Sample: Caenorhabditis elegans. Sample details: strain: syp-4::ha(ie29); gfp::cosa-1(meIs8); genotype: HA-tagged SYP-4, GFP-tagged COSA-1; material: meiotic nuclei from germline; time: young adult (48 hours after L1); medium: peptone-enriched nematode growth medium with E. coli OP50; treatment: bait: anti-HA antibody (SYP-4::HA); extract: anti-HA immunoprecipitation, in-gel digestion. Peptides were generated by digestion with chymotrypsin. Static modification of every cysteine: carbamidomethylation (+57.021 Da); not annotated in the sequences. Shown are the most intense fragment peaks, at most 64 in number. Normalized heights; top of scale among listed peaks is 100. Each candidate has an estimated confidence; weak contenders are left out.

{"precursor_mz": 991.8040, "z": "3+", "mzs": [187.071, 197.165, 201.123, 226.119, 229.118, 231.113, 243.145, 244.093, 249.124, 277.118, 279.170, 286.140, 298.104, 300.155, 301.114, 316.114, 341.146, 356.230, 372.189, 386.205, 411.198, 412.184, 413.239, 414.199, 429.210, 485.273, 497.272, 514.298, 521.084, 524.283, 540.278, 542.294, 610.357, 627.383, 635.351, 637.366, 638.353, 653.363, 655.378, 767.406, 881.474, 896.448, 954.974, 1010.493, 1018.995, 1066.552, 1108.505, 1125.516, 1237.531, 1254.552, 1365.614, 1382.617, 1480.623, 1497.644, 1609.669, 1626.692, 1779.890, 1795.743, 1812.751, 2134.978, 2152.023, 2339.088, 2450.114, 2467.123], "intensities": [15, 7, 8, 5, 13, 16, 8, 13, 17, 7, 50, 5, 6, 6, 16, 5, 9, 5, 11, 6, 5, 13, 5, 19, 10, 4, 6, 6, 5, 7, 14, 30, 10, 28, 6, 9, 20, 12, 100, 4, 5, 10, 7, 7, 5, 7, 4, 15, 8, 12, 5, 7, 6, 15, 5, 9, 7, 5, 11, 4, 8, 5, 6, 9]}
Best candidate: KNEGLIPENAKLNENDEQDEGEVEFL [99%]
Modifications: none | Formula: C126H197N33O50 | Matched intensity: 76% | Backbone bonds with an ion: 13 of 25 | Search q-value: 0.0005 | Protein: Eukaryotic translation initiation factor 4C (eif-1.a, Q9TXU7) | Residues: 104-129 | Order taken from the database: K1-N2, P7-E8, N9-A10, K11-D16, E20-E22, V23-E24, F25-L26
Annotated peaks:
m/z 187.07: EG internal
m/z 201.12: EV-CO internal
m/z 226.12: b2-NH3
m/z 229.12: EV internal
m/z 243.15: b2
m/z 244.09: NE internal
m/z 249.12: EF-CO internal
m/z 277.12: EF internal
m/z 279.17: y2
m/z 286.14: GEV internal
m/z 298.10: EGE-H2O internal
m/z 300.16: EGL internal
m/z 301.11: NEG internal
m/z 316.11: EGE internal
m/z 341.15: PEN internal
m/z 356.23: KLN internal
m/z 372.19: b3
m/z 411.20: b4-H2O
m/z 412.18: b4-NH3
m/z 413.24: EGLI internal
m/z 414.20: NEGL internal
m/z 429.21: b4
m/z 485.27: KLNE internal
m/z 514.30: a5
m/z 524.28: b5-H2O
m/z 540.28: PENAK internal
m/z 542.29: b5
m/z 627.38: a6
m/z 637.37: b6-H2O
m/z 638.35: b6-NH3
m/z 653.36: PENAKL internal
m/z 655.38: b6
m/z 767.41: b14-NH3^2
m/z 881.47: b8
m/z 954.97: b17^2
m/z 1010.49: b18-NH3^2
m/z 1019.00: b18^2
m/z 1066.55: b10
m/z 1779.89: b16
m/z 2134.98: b19-NH3
m/z 2152.02: b19
m/z 2450.11: b22-NH3
m/z 2467.12: b22